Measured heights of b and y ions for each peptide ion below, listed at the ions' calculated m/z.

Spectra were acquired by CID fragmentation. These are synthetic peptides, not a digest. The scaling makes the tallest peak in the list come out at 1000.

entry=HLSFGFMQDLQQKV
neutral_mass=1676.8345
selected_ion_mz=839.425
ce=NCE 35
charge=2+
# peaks
246.181(34) = y2
251.150(207) = b2
338.182(62) = b3
374.240(35) = y3
485.251(143) = b4
495.258(14) = y8^2
502.298(61) = y4
532.237(24) = b9^2
542.272(56) = b5
568.792(30) = y9^2
588.779(19) = b10^2
597.303(13) = y10^2
615.382(333) = y5
652.808(39) = b11^2
670.837(28) = y11^2
689.341(218) = b6
714.353(8) = y12^2
716.838(120) = b12^2
730.409(177) = y6
770.895(90) = y13^2
780.885(141) = b13^2
820.381(197) = b7
858.468(65) = y7
948.440(274) = b8
989.508(236) = y8
1063.467(542) = b9
1136.577(95) = y9
1176.551(399) = b10
1193.598(292) = y10
1304.609(377) = b11
1340.667(272) = y11
1427.699(1000) = y12
1432.668(354) = b12
1540.783(94) = y13
1560.763(6) = b13

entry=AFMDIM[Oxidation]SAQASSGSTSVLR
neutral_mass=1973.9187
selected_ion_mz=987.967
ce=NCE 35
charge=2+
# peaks
288.203(59) = y2
350.153(10) = b3
387.271(66) = y3
447.238(42) = y9^2
465.180(56) = b4
474.303(180) = y4
575.351(190) = y5
578.264(114) = b5
582.304(20) = y12^2
662.383(195) = y6
699.338(12) = y14^2
719.405(593) = y7
725.300(372) = b6
755.880(38) = y15^2
806.437(603) = y8
812.332(127) = b7
813.394(146) = y16^2
878.914(161) = y17^2
883.369(293) = b8
893.469(1000) = y9
952.448(72) = y18^2
964.506(954) = y10
1011.427(243) = b9
1082.464(571) = b10
1092.564(835) = y11
1163.601(303) = y12
1169.497(228) = b11
1250.634(743) = y13
1256.529(123) = b12
1313.550(61) = b13
1397.669(327) = y14
1400.582(91) = b14
1501.630(60) = b15
1510.753(54) = y15
1588.662(33) = b16
1625.780(52) = y16
1687.730(97) = b17
1756.820(7) = y17
1800.814(87) = b18

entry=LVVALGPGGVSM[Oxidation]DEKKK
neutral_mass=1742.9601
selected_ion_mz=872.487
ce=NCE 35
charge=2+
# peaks
275.208(48) = y2
312.228(99) = b3
383.265(218) = b4
403.303(66) = y3
490.758(9) = y8^2
496.349(146) = b5
519.268(25) = y9^2
532.345(158) = y4
553.371(147) = b6
596.306(106) = y11^2
624.816(205) = y12^2
647.372(75) = y5
650.424(89) = b7
681.358(211) = y13^2
707.445(70) = b8
716.877(181) = y14^2
735.387(89) = b15^2
764.466(73) = b9
766.411(564) = y15^2
794.408(53) = y6
799.435(267) = b16^2
815.945(101) = y16^2
863.535(664) = b10
881.440(104) = y7
950.567(60) = b11
980.508(43) = y8
1037.530(85) = y9
1094.551(60) = y10
1097.602(54) = b12
1191.604(862) = y11
1212.629(127) = b13
1248.625(1000) = y12
1341.672(96) = b14
1361.709(148) = y13
1432.746(86) = y14
1469.767(41) = b15
1531.815(26) = y15
1597.862(27) = b16

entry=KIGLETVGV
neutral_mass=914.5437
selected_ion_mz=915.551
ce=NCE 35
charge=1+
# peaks
274.176(4) = y3
299.208(5) = b3
375.224(7) = y4
412.292(43) = b4
504.266(5) = y5
541.334(141) = b5
617.350(9) = y6
642.382(121) = b6
674.372(12) = y7
741.451(1000) = b7
787.456(53) = y8
798.472(396) = b8

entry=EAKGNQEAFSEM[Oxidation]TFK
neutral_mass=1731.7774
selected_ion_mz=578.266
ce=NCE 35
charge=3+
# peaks
198.118(10) = y3^2
201.087(26) = b2
271.636(14) = y4^2
294.181(136) = y2
329.182(82) = b3
336.157(38) = y5^2
379.177(292) = b7^2
379.673(292) = y6^2
386.203(22) = b4
395.229(72) = y3
414.696(339) = b8^2
453.207(536) = y7^2
488.230(524) = b9^2
488.726(524) = y8^2
500.246(72) = b5
531.746(358) = b10^2
542.264(361) = y4
596.267(61) = b11^2
617.276(66) = y10^2
628.305(92) = b6
669.785(80) = b12^2
671.307(289) = y5
674.298(7) = y11^2
702.809(160) = y12^2
720.309(118) = b13^2
757.348(111) = b7
758.339(1000) = y6
793.843(261) = b14^2
802.375(37) = y14^2
828.385(255) = b8
905.407(769) = y7
975.453(39) = b9
976.444(265) = y8
1105.487(4) = y9

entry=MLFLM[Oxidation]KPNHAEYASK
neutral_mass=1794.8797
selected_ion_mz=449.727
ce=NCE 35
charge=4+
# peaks
147.113(43) = y1
153.095(6) = y3^2
234.145(101) = y2
245.132(967) = b2
269.133(11) = y7^3
299.148(39) = y5^2
305.182(46) = y3
334.666(160) = y6^2
339.498(16) = y9^3
376.861(102) = b9^3
390.711(23) = b6^2
392.200(243) = b3
400.540(180) = b10^3
403.196(83) = y7^2
431.208(351) = y11^3
439.237(187) = b7^2
443.555(269) = b11^3
468.245(246) = y4
468.903(1000) = y12^3
497.909(214) = b12^3
505.284(39) = b4
508.743(303) = y9^2
521.588(71) = b13^3
550.599(691) = b14^3
564.788(229) = b9^2
572.791(233) = y10^2
597.288(249) = y5
600.307(94) = b10^2
646.309(572) = y11^2
652.320(31) = b5
664.828(23) = b11^2
668.325(148) = y6
702.851(925) = y12^2
746.360(106) = b12^2
776.385(86) = y13^2
780.415(2) = b6
781.878(63) = b13^2
805.384(8) = y7
825.394(9) = b14^2
1016.480(8) = y9